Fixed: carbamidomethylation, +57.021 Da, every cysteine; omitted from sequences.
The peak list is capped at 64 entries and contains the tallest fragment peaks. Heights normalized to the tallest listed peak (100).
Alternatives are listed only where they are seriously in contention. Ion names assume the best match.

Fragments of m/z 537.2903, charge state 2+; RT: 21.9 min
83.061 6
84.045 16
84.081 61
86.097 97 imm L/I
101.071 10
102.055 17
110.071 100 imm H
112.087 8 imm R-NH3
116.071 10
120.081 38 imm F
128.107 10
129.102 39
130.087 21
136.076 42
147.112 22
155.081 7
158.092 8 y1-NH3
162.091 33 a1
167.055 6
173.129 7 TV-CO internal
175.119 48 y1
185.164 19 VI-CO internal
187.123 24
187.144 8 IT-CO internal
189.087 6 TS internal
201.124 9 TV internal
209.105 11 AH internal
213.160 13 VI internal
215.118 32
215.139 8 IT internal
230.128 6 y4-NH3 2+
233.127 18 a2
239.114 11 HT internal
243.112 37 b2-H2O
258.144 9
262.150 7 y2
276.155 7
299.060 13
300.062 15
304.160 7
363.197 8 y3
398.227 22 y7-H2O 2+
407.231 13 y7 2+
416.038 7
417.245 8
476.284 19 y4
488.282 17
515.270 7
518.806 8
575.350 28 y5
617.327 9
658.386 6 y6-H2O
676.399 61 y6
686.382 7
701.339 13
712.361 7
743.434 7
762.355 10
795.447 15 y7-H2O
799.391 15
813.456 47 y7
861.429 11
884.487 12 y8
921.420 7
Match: (ac)-FAHTVITSR [85%]
Formula: C48H76N14O14 | Monoisotopic mass: 1072.5665 Da | Precursor error: -0.5 ppm | Share of listed intensity explained: 59% | Cleavages seen: 8 of 8 | Protein: Inter-alpha-trypsin inhibitor heavy chain H4 (ITIH4, Q3T052) | Position in protein: 49-57 | Measured neutral mass: 1072.566 Da | Order not shown by the fragments: none

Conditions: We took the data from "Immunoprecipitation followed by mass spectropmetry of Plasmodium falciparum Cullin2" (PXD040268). organism=Plasmodium falciparum 3D7. Conditions of this sample: material: asexual blood-stage parasites (saponin-isolated); extract: anti-HA immunoprecipitate. Digest: trypsin. The instrument was Q Exactive HF, and the fragmentation method was HCD.